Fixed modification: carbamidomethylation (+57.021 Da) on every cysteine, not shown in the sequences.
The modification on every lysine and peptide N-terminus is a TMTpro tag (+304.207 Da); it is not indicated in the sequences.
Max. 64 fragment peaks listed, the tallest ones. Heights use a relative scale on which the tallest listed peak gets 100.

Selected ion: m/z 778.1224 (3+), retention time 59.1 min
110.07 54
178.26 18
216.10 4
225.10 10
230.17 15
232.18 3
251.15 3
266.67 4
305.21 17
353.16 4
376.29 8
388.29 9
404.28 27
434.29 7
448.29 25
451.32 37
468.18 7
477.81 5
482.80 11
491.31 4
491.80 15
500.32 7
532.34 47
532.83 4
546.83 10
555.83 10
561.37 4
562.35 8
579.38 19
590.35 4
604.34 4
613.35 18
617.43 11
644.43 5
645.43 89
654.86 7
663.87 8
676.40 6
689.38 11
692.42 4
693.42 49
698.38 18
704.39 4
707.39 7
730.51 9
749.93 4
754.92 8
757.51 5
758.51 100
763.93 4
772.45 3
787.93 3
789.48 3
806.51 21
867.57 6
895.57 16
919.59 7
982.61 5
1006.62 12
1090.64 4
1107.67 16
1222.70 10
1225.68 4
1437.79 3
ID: VQLLHSQN[Deamidated]TSLINQK
Confidence in the match: high, 99%
Alternative assignments: none
Elemental formula: C90[13C]14H176N24[15N]4O31
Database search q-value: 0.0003
Labelled peaks:
110.07 54 imm. H
178.26 18 none
216.10 4 int. SQ
225.10 10 int. HS
230.17 15 none
232.18 3 none
251.15 3 int. LH
266.67 4 none
305.21 17 intact tag
353.16 4 int. HSQ
376.29 8 a1
388.29 9 none
404.28 27 b1
434.29 7 y1-NH3
448.29 25 b5²⁺
451.32 37 y1
468.18 7 int. HSQN[Deamidated]
477.81 5 none
482.80 11 b6-H2O²⁺
491.31 4 none
491.80 15 b6²⁺
500.32 7 none
532.34 47 b2
532.83 4 none
546.83 10 b7-H2O²⁺
555.83 10 b7²⁺
561.37 4 y2-H2O
562.35 8 y2-NH3
579.38 19 y2
590.35 4 none
604.34 4 b8-H2O²⁺
613.35 18 b8²⁺
617.43 11 a3
644.43 5 none
645.43 89 b3
654.86 7 b9-H2O²⁺
663.87 8 b9²⁺
676.40 6 y3-NH3
689.38 11 none
692.42 4 none
693.42 49 y3
698.38 18 b10-H2O²⁺
704.39 4 none
707.39 7 b10²⁺
730.51 9 a4
749.93 4 none
754.92 8 b11-H2O²⁺
757.51 5 none
758.51 100 b4
763.93 4 b11²⁺
772.45 3 precursor-NH3³⁺
787.93 3 y11²⁺
789.48 3 y4-NH3
806.51 21 y4
867.57 6 a5
895.57 16 b5
919.59 7 y5
982.61 5 b6
1006.62 12 y6
1090.64 4 y7-NH3
1107.67 16 y7
1222.70 10 y8
1225.68 4 b8
1437.79 3 y10

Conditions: Material from Mus musculus was analysed. Experimental condition: material: heart. Digestion enzyme: trypsin. For these measurements the instrument was Orbitrap Fusion Lumos and fragmentation was done by HCD.